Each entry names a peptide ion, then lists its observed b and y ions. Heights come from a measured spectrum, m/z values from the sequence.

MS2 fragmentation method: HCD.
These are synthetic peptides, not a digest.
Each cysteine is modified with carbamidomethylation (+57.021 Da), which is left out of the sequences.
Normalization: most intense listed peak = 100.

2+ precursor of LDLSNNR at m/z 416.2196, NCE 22
603.321 [100] = y5
490.237 [62] = y4
718.348 [59] = y6
229.118 [55] = b2
302.164 [19] = y5^2+
403.205 [17] = y3
342.202 [7] = b3
175.119 [3] = y1
289.162 [3] = y2

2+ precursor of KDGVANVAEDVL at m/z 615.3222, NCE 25
999.474 [100] = b10
500.241 [70] = b10^2+
684.367 [25] = b7
1098.543 [24] = b11
549.775 [18] = b11^2+
755.405 [17] = b8
132.102 [15] = y1
231.170 [14] = y2
884.447 [13] = b9
442.727 [7] = b9^2+
378.206 [6] = b8^2+
400.219 [6] = b4
471.256 [5] = b5
585.299 [5] = b6
342.687 [4] = b7^2+
546.277 [3] = y5
244.129 [2] = b2
346.197 [2] = y3
475.240 [1] = y4

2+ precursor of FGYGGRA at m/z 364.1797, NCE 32
580.284 [100] = y6
360.199 [48] = y4
523.262 [45] = y5
205.097 [11] = b2
303.178 [6] = y3

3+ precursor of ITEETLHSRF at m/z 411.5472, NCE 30
546.278 [100] = y4
560.275 [75] = y9^2+
409.219 [59] = y3
889.453 [53] = y7
760.410 [51] = y6
659.362 [37] = y5
509.751 [31] = y8^2+
273.643 [25] = y4^2+
445.230 [25] = y7^2+
380.709 [22] = y6^2+
215.139 [15] = b2
330.185 [11] = y5^2+
166.086 [8] = y1
322.187 [8] = y2
1018.495 [4] = y8
574.272 [2] = b5

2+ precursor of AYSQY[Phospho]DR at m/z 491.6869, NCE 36
748.266 [100] = y5
175.119 [44] = y1
533.176 [28] = y3
235.108 [8] = b2
661.234 [6] = y4
911.329 [5] = y6

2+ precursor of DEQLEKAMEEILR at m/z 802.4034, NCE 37
861.450 [100] = y7
373.135 [81] = b3
989.545 [73] = y8
1118.587 [67] = y9
245.077 [52] = b2
790.413 [47] = y6
175.119 [45] = y1
1231.672 [29] = y10
530.330 [20] = y4
659.372 [18] = y5
401.287 [16] = y3
486.219 [16] = b4
288.203 [11] = y2
495.276 [8] = y8^2+
814.394 [8] = b7
616.339 [5] = y10^2+
680.369 [5] = y11^2+
1359.730 [4] = y11
559.797 [3] = y9^2+
615.262 [3] = b5
744.890 [3] = y12^2+
372.182 [2] = b6^2+

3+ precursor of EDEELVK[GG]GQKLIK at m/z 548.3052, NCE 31
514.335 [100] = y8^2+
464.801 [95] = y7^2+
570.877 [91] = y9^2+
635.398 [59] = y10^2+
686.456 [52] = y6
699.919 [48] = y11^2+
147.113 [43] = y1
757.433 [30] = y12^2+
343.732 [21] = y6^2+
245.077 [20] = b2
928.594 [19] = y7
260.197 [18] = y2
374.119 [11] = b3
373.281 [10] = y3
501.376 [9] = y4
629.434 [5] = y5
1027.662 [5] = y8
503.162 [2] = b4
616.246 [2] = b5
251.192 [1] = y4^2+
315.221 [1] = y5^2+

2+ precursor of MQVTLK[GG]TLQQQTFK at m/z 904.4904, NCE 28
260.106 [100] = b2
993.536 [88] = y8
1235.674 [73] = y9
1449.806 [58] = y11
359.175 [40] = b3
1348.758 [34] = y10
892.489 [31] = y7
779.405 [30] = y6
774.941 [27] = y12^2+
651.346 [24] = y5
460.222 [23] = b4
725.407 [22] = y11^2+
815.444 [20] = b6
395.229 [18] = y3
1548.874 [17] = y12
523.287 [15] = y4
294.181 [13] = y2
573.307 [12] = b5
618.341 [12] = y9^2+
674.883 [10] = y10^2+
147.113 [8] = y1
1029.576 [6] = b8
1157.635 [6] = b9
838.970 [5] = y13^2+
916.492 [5] = b7
1285.693 [4] = b10

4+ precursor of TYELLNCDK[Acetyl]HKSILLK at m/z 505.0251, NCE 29
699.382 [100] = y11^2+
755.924 [57] = y12^2+
265.118 [48] = b2
642.361 [48] = y10^2+
394.161 [27] = b3
147.113 [26] = y1
812.466 [24] = y13^2+
507.245 [20] = b4
504.285 [15] = y12^3+
504.832 [15] = y8^2+
260.197 [14] = y2
562.345 [14] = y9^2+
466.590 [8] = y11^3+
541.980 [7] = y13^3+
573.397 [7] = y5
373.281 [6] = y3
419.779 [6] = y7^2+
701.492 [6] = y6
584.994 [5] = y14^3+
838.551 [5] = y7
876.987 [5] = y14^2+
428.576 [4] = y10^3+
639.349 [4] = y15^3+
1008.656 [1] = y8

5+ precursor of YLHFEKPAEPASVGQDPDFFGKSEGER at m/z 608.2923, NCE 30
634.799 [100] = y11^2+
685.841 [31] = b12^2+
692.312 [27] = y12^2+
762.374 [23] = y7
423.535 [22] = y11^3+
528.759 [22] = y9^2+
577.258 [20] = y5
586.273 [14] = y10^2+
784.852 [14] = y14^2+
909.442 [13] = y8
414.214 [12] = b3
642.325 [12] = b11^2+
455.225 [11] = y8^2+
735.375 [9] = b13^2+
175.119 [7] = y1
690.325 [7] = b5
1056.511 [7] = y9
1115.552 [7] = b9
361.183 [6] = y3
705.353 [6] = y6
558.280 [5] = b9^2+
763.886 [5] = b14^2+
381.691 [4] = y7^2+
490.226 [4] = y4
561.282 [4] = b4
1268.591 [4] = y11
404.873 [3] = b10^3+
756.342 [3] = y13^2+
818.420 [3] = b6
885.428 [3] = b16^2+
986.509 [3] = b8
1171.538 [3] = y10
461.877 [2] = y12^3+
457.563 [1] = b12^3+
606.806 [1] = b10^2+
827.915 [1] = b15^2+

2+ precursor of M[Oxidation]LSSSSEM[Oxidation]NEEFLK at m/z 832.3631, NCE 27
261.127 [100] = b2
1403.599 [89] = y12
1316.568 [52] = y11
1229.535 [37] = y10
1142.503 [35] = y9
348.159 [33] = b3
407.265 [18] = y3
926.429 [16] = y7
1055.471 [16] = y8
536.308 [15] = y4
147.113 [14] = y1
260.197 [14] = y2
779.393 [14] = y6
702.303 [8] = y12^2+
665.350 [7] = y5
435.191 [6] = b4
1516.684 [5] = y13
615.271 [4] = y10^2+
1257.461 [4] = b11
522.223 [3] = b5
658.787 [3] = y11^2+
1128.418 [3] = b10
571.755 [2] = y9^2+
738.297 [2] = b7
758.845 [2] = y13^2+
999.376 [2] = b9

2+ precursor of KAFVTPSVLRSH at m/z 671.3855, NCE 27
795.447 [100] = y7
896.495 [68] = y8
156.077 [61] = y1
446.276 [26] = b4
547.324 [25] = b5
995.563 [25] = y9
1142.632 [20] = y10
1213.669 [18] = y11
347.208 [10] = b3
571.819 [9] = y10^2+
607.338 [9] = y11^2+
398.227 [8] = y7^2+
200.139 [7] = b2
512.294 [6] = y4
448.751 [5] = y8^2+
399.210 [4] = y3
698.394 [4] = y6
243.109 [3] = y2
593.851 [3] = b11^2+

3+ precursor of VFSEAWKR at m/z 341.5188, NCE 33
560.330 [100] = y4
776.405 [78] = y6
175.119 [59] = y1
689.373 [50] = y5
489.293 [42] = y3
303.214 [24] = y2
388.706 [16] = y6^2+
280.669 [8] = y4^2+
345.190 [4] = y5^2+
245.150 [2] = y3^2+
462.240 [2] = y7^2+
247.144 [1] = b2

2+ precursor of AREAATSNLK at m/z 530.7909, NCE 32
801.385 [100] = b8
147.113 [37] = y1
914.469 [25] = b9
687.342 [24] = b7
260.197 [18] = y2
600.310 [14] = b6
499.262 [12] = b5
833.436 [6] = y8
228.146 [5] = b2
461.272 [5] = y4
562.320 [4] = y5
374.240 [3] = y3
428.225 [3] = b4
633.357 [3] = y6
300.659 [2] = b6^2+
401.196 [2] = b8^2+